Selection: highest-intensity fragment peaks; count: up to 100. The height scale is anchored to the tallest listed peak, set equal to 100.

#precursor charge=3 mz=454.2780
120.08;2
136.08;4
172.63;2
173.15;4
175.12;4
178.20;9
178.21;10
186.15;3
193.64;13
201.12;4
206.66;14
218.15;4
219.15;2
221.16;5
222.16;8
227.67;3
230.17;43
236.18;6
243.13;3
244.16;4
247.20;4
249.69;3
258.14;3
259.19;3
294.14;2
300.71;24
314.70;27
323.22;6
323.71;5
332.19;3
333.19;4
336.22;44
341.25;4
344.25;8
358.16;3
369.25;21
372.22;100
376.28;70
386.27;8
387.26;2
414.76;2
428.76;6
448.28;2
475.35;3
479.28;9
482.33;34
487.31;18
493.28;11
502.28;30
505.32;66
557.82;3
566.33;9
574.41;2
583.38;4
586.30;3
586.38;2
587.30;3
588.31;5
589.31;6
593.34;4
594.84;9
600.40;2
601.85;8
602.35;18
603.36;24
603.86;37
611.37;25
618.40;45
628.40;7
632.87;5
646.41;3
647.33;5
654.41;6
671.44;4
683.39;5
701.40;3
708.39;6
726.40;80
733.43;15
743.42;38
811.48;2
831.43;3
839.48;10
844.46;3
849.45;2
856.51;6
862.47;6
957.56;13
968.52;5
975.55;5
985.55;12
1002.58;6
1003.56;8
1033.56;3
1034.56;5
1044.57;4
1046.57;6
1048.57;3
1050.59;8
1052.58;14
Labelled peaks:
- y1, 376.28
- y2, 505.32
- y3, 618.40
- y4, 733.43
- y5, 862.47
- y6, 975.55
- b1, 386.27
- b1(2+), 193.64
- b3, 628.40
- b3(2+), 314.70
- b4, 743.42
- b4(2+), 372.22
- b5, 856.51
- b5(2+), 428.76
- b6, 985.55
- b6(2+), 493.28
- y2-18, 487.31
- y2-18(2+), 244.16
- y5-18, 844.46
- b2-17, 482.33
- b3-17, 611.37
- b4-17, 726.40
- b5-17, 839.48
- b6-17, 968.52
- a3, 600.40
- a6, 957.56
- prec-18(3+), 448.28
- int IE, 243.13
- int IED, 358.16
- intact tag, 230.17
Sequence: [TMT6plex]-RIEDLEK[TMT6plex] (confidence 99%)
PTMs: a TMT 6/10/11-plex tag on the N-terminus and a TMT 6/10/11-plex tag on K7 | Molecular formula: C54[13C]8H107N13[15N]2O18 | Calculated monoisotopic mass: 1359.8128 Da | Precursor mass error: -0.4 ppm | Share of listed intensity explained: 57% | Cleavages seen: 6 of 6 | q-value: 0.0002 | Neutral mass: 1359.812 Da | Stretches of unproven order: none

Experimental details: Organism of origin: Mus musculus. Conditions of this sample: run type: fraction series; material: liver; genotype: Hlcs floxed; time: 24 h fasted; tmt mix: eGFP-injected control and iCre-injected Hlcs liver knockout; fraction: 1. Cleavage enzyme: trypsin. Fragmentation by HCD; spectra measured on Orbitrap Fusion Lumos.